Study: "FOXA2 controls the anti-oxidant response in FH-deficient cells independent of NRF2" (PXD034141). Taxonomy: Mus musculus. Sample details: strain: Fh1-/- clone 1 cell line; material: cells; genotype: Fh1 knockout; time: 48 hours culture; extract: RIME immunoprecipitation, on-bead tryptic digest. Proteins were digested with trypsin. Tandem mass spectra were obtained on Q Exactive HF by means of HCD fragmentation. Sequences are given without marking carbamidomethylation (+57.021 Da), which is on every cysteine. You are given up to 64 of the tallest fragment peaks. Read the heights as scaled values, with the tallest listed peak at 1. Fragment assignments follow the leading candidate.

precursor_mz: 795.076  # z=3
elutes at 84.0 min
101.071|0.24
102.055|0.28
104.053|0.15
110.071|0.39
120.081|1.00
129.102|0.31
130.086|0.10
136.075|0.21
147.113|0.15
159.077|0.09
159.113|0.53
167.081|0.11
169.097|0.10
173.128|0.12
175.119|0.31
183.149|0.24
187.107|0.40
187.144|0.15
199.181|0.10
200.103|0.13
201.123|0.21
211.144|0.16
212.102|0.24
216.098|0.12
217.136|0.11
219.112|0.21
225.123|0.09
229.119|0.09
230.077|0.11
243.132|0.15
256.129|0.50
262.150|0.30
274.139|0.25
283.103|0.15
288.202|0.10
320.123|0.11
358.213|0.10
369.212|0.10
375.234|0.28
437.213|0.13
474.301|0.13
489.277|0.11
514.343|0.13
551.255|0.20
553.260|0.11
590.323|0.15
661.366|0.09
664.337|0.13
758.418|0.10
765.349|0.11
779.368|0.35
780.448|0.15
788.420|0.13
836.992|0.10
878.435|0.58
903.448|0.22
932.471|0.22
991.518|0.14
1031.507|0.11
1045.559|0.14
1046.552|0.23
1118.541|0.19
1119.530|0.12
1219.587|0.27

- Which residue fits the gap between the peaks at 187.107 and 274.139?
  Observed 87.032, residue mass 87.032, matched to serine (S).

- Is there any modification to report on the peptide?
  The answer is no.

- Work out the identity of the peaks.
  175.119: y1 +R, 288.202: y2 +L, 375.234: y3 +S, 474.301: y4 +V, 788.420: y7 +ENA, 903.448: y8 +D, 1031.507: y9 +Q, 1118.541: y10 +S, 1219.587: y11 +T, 187.107: b2 +SV, 274.139: b3 +S, 551.255: y10-NH3++, 169.097: b2-H2O, 256.129: b3-H2O, 369.212: b4-H2O, 159.113: a2, 173.128: internal SL-CO, 183.149: internal LP-CO, 201.123: internal SL, 211.144: internal LP, 216.098: internal SQ, 358.213: internal PIF, 101.071: imm Q, 102.055: imm E, 120.081: imm F

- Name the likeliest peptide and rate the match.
  SVSLPIFSSFVTSQDENAVSLR
Confidence in the match: high, 99%
Could also be: -

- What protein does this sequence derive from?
  Ribosomal L1 domain-containing protein 1 (Rsl1d1, Q8BVY0), residues 257 to 278.